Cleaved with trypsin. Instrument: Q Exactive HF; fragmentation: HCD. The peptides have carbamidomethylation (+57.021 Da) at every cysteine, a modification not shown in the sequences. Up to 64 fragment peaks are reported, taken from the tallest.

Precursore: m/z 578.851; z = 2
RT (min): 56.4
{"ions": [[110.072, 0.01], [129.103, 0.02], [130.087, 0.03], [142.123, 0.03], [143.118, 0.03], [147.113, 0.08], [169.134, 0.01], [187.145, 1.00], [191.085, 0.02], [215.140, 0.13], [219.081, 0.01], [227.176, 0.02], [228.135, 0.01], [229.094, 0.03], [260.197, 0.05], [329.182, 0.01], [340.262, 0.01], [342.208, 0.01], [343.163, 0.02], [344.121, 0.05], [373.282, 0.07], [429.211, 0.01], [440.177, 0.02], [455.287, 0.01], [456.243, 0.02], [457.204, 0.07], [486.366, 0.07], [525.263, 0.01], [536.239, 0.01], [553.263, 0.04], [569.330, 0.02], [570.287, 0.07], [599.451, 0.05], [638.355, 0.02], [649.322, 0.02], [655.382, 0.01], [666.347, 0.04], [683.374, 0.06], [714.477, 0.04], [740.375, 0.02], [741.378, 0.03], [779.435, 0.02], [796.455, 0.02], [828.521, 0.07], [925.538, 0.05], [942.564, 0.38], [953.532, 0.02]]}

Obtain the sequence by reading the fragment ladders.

Taking the precursor at m/z 578.851 with its charge of 2+, we get a neutral mass of 1155.687 Da.

y ladder (C-terminus first), start = water + proton (19.018):
y1 147.113: +128.095 = K
y2 260.197: +113.084 = L/I
y3 373.282: +113.085 = L/I
y4 486.366: +113.084 = L/I
y5 599.451: +113.085 = L/I
y6 714.477: +115.026 = D
y7 828.521: +114.044 = N
y8 942.564: +114.043 = N
Delta (MH+ - last y): 214.13 = possibly L/I + T (order not shown)

b ladder from the N-terminus, baseline proton = 1.007:
b2 215.140: +214.133 = possibly L/I + T (order not shown)
b3 329.182: +114.042 = N

Sequence with mass gaps: [gap 214.133]NNDLLLLK. L stands for leucine or isoleucine, which have the same mass.

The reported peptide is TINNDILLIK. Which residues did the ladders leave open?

214.133 Da is TI, whose residues add up to 214.132.
The whole peptide comes to 1155.686 Da, against 1155.687 measured.

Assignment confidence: 99%
Assigned peaks: 129.103 y1-H2O, 130.087 y1-NH3, 147.113 y1, 187.145 a2, 215.140 b2, 227.176 internal IL, 228.135 internal IN, 229.094 internal NN, 260.197 y2, 329.182 b3, 340.262 internal ILL, 343.163 internal NDI, 344.121 internal NND, 373.282 y3, 455.287 internal DILL, 456.243 internal NDIL, 457.204 internal INND, 486.366 y4, 599.451 y5, 714.477 y6, 828.521 y7, 925.538 y8-NH3, 942.564 y8